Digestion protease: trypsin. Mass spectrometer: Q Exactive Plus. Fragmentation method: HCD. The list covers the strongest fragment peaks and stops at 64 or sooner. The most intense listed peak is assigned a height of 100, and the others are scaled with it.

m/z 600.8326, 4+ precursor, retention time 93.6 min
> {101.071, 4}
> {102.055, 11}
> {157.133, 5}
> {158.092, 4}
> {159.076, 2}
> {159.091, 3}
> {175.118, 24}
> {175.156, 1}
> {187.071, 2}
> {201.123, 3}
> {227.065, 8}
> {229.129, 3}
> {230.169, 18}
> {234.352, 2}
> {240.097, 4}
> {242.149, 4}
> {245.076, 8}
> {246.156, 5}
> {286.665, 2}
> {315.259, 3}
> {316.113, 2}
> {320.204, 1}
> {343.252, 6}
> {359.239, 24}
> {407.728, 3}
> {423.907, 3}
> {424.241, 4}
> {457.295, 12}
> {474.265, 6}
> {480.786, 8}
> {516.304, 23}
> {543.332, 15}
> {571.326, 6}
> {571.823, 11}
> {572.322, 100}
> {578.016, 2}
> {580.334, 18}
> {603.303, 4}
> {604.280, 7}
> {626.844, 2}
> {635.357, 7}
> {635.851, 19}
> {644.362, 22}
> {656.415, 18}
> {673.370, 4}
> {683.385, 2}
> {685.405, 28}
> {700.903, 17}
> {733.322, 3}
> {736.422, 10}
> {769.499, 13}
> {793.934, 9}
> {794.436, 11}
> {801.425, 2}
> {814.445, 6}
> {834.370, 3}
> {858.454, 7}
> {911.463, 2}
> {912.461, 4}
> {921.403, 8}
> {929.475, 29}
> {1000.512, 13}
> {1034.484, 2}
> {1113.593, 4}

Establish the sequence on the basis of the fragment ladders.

Neutral precursor mass: 2399.301 Da, from m/z 600.8326 at charge 4+.

The y ladder begins at 19.018 (water plus a proton) and is read from the C-terminus:
y1 175.118: +156.100 = R
y2 246.156: +71.038 = A
y3 359.239: +113.083 = L/I
y4 474.265: +115.026 = D
y5 603.303: +129.038 = E
From: last y ion; to: whole peptide (MH+); difference: 1797.01 = a gap of unknown composition

b series from the N-terminal end, starting value H+ (1.007):
b1 343.252: +342.245 = L/I with the terminal +229.16
b2 457.295: +114.043 = N
b3 572.322: +115.027 = D
b4 685.405: +113.083 = L/I
b5 814.445: +129.040 = E
b6 929.475: +115.030 = D
b7 1000.512: +71.037 = A
b8 1113.593: +113.081 = L/I

Between the cleavages of b 1113.593 and y 603.303, by the precursor mass: 684.42 = a gap of unknown composition

Partial sequence: [TMT6plex]-LNDLEDAL<gap 684.42>EDLAR. L is written for L/I.

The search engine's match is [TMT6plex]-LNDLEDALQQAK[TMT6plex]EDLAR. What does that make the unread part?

- QQAK[TMT6plex]: calculated 684.412, observed 684.42
Calculated mass 2399.306 Da; observed 2399.301 Da.

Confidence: 99%
Fragment assignments:
* 101.071 = Imm-Q
* 102.055 = Imm-E
* 158.092 = y1-NH3
* 159.076 = int. DA-CO
* 175.118 = y1
* 187.071 = int. DA
* 227.065 = int. ED-H2O
* 229.129 = y2-NH3
* 230.169 = cleaved tag
* 242.149 = int. LQ
* 245.076 = int. ED
* 246.156 = y2
* 315.259 = a1
* 316.113 = int. EDA
* 343.252 = b1
* 359.239 = y3
* 457.295 = b2
* 474.265 = y4
* 480.786 = y6^2
* 516.304 = y7^2
* 571.326 = y8-H2O^2
* 571.823 = y8-NH3^2
* 572.322 = b3
* 580.334 = y8^2
* 603.303 = y5
* 635.357 = y9-H2O^2
* 635.851 = y9-NH3^2
* 644.362 = y9^2
* 673.370 = int. AK[TMT6plex]ED
* 685.405 = b4
* 700.903 = y10^2
* 736.422 = y11^2
* 793.934 = y12^2
* 794.436 = y12^2 M+1
* 814.445 = b5
* 858.454 = y13^2
* 911.463 = b6-H2O
* 929.475 = b6
* 1000.512 = b7
* 1113.593 = b8